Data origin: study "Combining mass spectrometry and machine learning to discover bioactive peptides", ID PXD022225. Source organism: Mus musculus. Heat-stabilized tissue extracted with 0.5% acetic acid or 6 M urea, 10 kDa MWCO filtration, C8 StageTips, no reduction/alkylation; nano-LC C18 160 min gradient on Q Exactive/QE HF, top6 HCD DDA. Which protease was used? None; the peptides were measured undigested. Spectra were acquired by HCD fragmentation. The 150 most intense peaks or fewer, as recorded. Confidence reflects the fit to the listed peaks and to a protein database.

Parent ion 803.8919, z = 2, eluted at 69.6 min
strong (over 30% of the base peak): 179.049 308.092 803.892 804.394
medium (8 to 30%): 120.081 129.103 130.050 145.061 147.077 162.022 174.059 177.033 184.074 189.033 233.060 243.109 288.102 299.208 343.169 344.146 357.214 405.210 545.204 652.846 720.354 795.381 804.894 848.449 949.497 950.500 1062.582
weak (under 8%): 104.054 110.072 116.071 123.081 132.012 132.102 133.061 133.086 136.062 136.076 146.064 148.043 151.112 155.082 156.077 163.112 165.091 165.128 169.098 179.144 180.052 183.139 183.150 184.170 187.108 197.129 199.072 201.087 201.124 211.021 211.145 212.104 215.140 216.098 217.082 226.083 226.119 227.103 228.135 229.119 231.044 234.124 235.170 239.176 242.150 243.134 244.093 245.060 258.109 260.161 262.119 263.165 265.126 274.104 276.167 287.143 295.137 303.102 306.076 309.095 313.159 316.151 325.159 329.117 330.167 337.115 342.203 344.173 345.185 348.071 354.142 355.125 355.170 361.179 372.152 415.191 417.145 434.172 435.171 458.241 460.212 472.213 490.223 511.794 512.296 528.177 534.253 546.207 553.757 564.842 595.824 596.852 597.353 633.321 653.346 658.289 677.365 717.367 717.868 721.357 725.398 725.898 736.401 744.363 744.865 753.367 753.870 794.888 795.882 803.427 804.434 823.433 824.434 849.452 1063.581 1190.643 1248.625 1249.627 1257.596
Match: [Acetyl]-MENQLTKSVEERT (prob. 99%)
PTMs: acetylation on the N-terminus
Formula: C65H111N19O26S
Precursor mass error: +1.5 ppm
Source protein: Peroxisomal carnitine O-octanoyltransferase (Crot, Q9DC50)
Position in protein: 1-13
Species: Mus musculus
Peak identities: 803.892 is p++, 804.394 is p++ 13C, 720.354 is y6, 804.894 is p++ 13C2, 949.497 is y8, 174.059 is b1, 545.204 is b4, 405.210 is y3, 1062.582 is y9, 848.449 is y7, 795.381 is p-NH3++, 652.846 is y11++, 950.500 is y8 13C, 534.253 is y4, 794.888 is p-H2O++, 303.102 is b2, 417.145 is b3, 717.367 is y12++, 658.289 is b5, 633.321 is y5, 276.167 is y2, 653.346 is y11++ 13C, 372.152 is int. ENQ, 721.357 is y6 13C, 104.054 is imm(M), 1063.581 is y9 13C, 795.882 is p-NH3++ 13C, 354.142 is int. ENQ-H2O, 744.363 is b12++, 717.868 is y12++ 13C, 316.151 is int. SVE, 849.452 is y7 13C, 528.177 is b4-NH3, 595.824 is y10++, 1190.643 is y10, 546.207 is b4 13C, 744.865 is b12++ 13C